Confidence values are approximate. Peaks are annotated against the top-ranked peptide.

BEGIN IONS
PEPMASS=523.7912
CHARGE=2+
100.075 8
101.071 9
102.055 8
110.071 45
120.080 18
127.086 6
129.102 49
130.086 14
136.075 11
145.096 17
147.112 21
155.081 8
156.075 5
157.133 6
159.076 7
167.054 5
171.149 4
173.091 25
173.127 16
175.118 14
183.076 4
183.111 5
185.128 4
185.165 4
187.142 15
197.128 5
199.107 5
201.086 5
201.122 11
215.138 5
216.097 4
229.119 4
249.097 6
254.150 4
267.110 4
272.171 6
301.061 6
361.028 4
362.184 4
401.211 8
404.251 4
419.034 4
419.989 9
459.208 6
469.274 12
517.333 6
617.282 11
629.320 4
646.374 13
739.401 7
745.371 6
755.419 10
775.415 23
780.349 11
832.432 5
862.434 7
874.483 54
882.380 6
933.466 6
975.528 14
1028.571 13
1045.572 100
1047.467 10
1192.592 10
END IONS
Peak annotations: 147.112: y1; 404.251: y3; 517.333: y4; 646.374: y5; 775.415: y6; 874.483: y7; 975.528: y8; 173.091: b2; 129.102: y1-H2O; 130.086: y1-NH3; 155.081: b2-H2O; 254.150: b3-H2O; 145.096: a2; 459.208: internal TVEE; 102.055: imm(E)
Leading candidate: ATVEELKEK, very high
Mods: none
Formula: C45H79N11O17
Theoretical neutral mass: 1045.5655 Da
Matched intensity: 35%
Cleavages seen: 7 of 8
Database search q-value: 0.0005
From protein: Luc7-like protein 3 (LUC7L3, O95232)
Species: Homo sapiens

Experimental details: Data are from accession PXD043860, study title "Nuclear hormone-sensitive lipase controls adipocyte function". Sample: Homo sapiens. The digest was prepared with trypsin. Recorded on Q Exactive. Fragment peaks have been charge-reduced to 1+ wherever their charge could be determined.